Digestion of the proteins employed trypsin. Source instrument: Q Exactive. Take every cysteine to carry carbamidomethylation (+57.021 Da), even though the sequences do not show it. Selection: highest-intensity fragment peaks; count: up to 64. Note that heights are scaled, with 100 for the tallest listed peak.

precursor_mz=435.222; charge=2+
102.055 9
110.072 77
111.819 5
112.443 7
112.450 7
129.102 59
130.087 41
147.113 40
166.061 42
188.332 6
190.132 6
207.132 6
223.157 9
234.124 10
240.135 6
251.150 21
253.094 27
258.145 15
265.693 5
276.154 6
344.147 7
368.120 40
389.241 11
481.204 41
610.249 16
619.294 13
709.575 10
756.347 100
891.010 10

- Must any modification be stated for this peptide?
  No, none.

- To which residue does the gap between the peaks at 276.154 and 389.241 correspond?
  Observed 113.087, residue mass 113.084, matched to leucine or isoleucine (L/I).

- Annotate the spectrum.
  y1 +K: 147.113
y2 +E: 276.154
y3 +L: 389.241
y5 +DD: 619.294
y6 +H: 756.347
b2 +IH: 251.150
b4 +DD: 481.204
y1-H2O: 129.102
y1-NH3: 130.087
y2-H2O: 258.145
a2: 223.157
internal HD: 253.094
internal DDL: 344.147
internal HDD: 368.120
Imm-E: 102.055
Imm-H: 110.072

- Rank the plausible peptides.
  IHDDLEK (99%)

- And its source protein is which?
  8-amino-7-ketopelargonate synthase (TPE_1885, S6A8S9, Treponema pedis), residues 82 to 88.

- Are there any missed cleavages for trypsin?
  No.

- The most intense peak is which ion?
  At m/z 756.347: y6, corresponding to the last 6 residues (HDDLEK), charge 1+.